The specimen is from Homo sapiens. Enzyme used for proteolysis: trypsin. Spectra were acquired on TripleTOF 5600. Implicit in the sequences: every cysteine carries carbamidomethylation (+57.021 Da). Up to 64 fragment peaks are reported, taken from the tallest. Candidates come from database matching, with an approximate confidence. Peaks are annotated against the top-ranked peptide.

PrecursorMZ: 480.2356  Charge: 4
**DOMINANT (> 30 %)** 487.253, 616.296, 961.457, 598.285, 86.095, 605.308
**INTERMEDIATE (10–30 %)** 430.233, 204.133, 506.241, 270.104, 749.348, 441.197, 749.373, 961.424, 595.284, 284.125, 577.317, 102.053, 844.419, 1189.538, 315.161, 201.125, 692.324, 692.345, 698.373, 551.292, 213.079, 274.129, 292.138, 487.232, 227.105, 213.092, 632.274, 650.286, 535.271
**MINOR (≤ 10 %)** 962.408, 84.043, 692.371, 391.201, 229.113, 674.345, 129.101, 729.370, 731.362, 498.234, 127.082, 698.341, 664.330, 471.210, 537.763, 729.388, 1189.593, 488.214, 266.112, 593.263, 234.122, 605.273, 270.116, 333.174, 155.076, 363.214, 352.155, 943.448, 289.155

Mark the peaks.
204.133  y2 +GK
333.174  y3 +E
430.233  y4 +P
487.253  y5 +G
616.296  y6 +E
729.370  y7 +I
844.419  y8 +D
292.138  b3 +GPH
506.241  b5 +VD
605.308  b6 +V
692.345  b7 +S
749.348  b8 +G
961.424  b10 +PD
537.763  b11^2 +I
1189.538  b12 +D
595.284  b12^2
129.101  y1-H2O
315.161  y3-H2O
598.285  y6-H2O
698.341  y14-NH3^2
274.129  b3-H2O
227.105  int(PE)
266.112  int(EGP-H2O)
284.125  int(EGP)
441.197  int(PDID)
86.095  immonium L/I

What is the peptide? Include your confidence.
GPHVDVSGPDIDIEGPEGK (firm)

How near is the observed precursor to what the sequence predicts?
Calculated m/z: 480.2352; error: +0.9 ppm.

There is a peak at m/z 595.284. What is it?
m/z 595.284 = b12^2; the first 12 residues (GPHVDVSGPDID), charge 2+.

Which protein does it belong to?
Neuroblast differentiation-associated protein AHNAK (AHNAK, Q09666), residues 2417 to 2435.

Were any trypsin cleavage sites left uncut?
No, none.